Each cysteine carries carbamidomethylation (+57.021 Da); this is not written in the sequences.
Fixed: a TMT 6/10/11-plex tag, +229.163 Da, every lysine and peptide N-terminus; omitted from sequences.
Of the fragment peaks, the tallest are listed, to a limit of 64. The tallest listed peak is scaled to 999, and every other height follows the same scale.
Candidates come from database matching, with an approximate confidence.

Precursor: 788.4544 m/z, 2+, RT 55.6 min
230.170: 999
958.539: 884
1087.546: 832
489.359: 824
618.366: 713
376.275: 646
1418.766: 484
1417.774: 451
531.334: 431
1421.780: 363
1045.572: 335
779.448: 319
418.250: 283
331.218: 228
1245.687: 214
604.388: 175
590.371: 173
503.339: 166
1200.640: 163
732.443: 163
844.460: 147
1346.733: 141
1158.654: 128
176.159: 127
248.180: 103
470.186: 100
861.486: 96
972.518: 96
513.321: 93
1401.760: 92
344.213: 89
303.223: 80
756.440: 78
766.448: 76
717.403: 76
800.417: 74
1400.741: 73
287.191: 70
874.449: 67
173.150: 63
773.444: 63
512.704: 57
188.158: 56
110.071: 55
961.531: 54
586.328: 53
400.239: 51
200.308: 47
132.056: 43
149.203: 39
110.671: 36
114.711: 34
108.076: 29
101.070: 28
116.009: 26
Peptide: TSLSPEQDIK (99%)
Modifications: only the fixed ones
Elemental formula: C63[13C]8H120N14[15N]2O23
Theoretical neutral mass: 1574.8921 Da
Bond coverage: 9 of 9
Species: Felis catus
Order not shown by the fragments: none
Fragment annotation: 230.170 whole tag, 958.539 y6, 1087.546 b8, 489.359 y2, 618.366 b4, 376.275 y1, 531.334 b3, 1045.572 y7, 779.448 p-18(2+), 418.250 b2, 331.218 b1, 1245.687 y9, 604.388 y3, 590.371 a4, 503.339 a3, 1200.640 b9, 732.443 y4, 844.460 b6, 1158.654 y8, 470.186 int. PEQD, 861.486 y5, 972.518 b7, 513.321 b3-18, 303.223 a1, 400.239 b2-18, 101.070 Imm-Q

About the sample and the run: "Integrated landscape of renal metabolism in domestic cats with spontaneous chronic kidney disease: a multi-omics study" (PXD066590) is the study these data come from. organism=Felis catus. Experimental condition: material: kidney cortex. For digestion, trypsin was used. Acquired on Orbitrap Fusion Lumos.